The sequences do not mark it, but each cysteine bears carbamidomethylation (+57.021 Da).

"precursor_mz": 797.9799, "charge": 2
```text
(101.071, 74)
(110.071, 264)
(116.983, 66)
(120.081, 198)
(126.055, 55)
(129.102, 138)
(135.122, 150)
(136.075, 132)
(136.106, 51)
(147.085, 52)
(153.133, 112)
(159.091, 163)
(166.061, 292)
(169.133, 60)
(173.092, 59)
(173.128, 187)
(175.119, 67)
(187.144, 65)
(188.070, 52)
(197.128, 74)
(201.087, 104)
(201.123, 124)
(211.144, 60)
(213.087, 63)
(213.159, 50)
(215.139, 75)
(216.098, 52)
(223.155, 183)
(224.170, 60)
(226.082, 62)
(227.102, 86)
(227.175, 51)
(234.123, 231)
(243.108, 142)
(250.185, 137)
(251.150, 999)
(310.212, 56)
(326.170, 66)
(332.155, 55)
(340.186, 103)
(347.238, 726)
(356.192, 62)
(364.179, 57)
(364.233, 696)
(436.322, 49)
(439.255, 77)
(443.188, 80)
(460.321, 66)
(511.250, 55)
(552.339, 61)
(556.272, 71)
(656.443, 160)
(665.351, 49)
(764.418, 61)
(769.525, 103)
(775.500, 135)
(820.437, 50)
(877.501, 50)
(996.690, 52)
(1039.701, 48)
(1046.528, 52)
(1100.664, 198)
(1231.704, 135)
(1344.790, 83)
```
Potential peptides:
1) IHIMPDIPEIVLAK(+6.02)	strong, 90%
Formula: C68[13C]6H125N17O19S
Monoisotopic mass: 1593.9260 Da
Share of listed intensity explained: 43%
Source protein: Nebulin (Neb, A0A571BF58)
Residues: 1999-2012
Organism: Mus musculus
Observed mass: 1593.945 Da
Residues whose order the peaks leave open: I1-H2, P5-I7, P8-E9, V11-L12
Annotation: b2 (251.150) | b3 (364.233) | immonium H (110.071) | y10 (1100.664) | a2 (223.155) | y1-H2O (135.122) | y11 (1231.704) | y7 (775.500) | y1 (153.133) | internal-IPE (340.186) | y12 (1344.790) | internal-PEIV (439.255) | internal-PDI (326.170) | internal-PEIVL (552.339) | y2 (224.170) | b9 (1046.528) | y1-NH3 (136.106) | b7 (820.437) | y4 (436.322) | internal-PDIPEI (665.351)

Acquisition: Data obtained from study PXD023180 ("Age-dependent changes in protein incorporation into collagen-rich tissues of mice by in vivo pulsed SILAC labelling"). Derived from Mus musculus. Conditions of this sample: treatment: pulsed SILAC heavy lysine diet. enzyme=trypsin. The technique used to fragment the peptides was HCD.